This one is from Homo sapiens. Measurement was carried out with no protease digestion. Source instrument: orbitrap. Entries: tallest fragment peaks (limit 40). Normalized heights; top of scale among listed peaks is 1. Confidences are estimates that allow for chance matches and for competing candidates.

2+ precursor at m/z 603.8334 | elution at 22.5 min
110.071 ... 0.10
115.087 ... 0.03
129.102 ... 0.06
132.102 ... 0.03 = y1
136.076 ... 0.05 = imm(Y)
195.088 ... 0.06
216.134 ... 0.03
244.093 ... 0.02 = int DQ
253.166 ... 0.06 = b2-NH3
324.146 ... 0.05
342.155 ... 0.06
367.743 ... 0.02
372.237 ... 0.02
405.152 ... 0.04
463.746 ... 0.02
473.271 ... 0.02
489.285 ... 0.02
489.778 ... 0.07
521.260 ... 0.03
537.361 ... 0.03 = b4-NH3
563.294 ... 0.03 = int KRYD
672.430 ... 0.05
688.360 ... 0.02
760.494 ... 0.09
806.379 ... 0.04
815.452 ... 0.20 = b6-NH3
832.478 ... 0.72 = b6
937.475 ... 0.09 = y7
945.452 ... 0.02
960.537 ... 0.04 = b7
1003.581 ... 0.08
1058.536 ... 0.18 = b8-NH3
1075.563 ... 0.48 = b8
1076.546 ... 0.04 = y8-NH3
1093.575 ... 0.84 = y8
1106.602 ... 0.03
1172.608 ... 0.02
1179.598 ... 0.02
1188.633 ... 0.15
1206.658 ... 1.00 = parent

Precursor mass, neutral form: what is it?
In daltons, 1205.652, from (m/z − 1.00728) × 2.

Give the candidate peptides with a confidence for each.
IRKRYDQDL [99%]

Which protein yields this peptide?
116 kDa U5 small nuclear ribonucleoprotein component (EFTUD2, Q15029), residues 157 to 165.

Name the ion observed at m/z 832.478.
The peak at m/z 832.478 belongs to b6, i.e. the first 6 residues (IRKRYD), charge 1+.

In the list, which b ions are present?
b6, b7 and b8.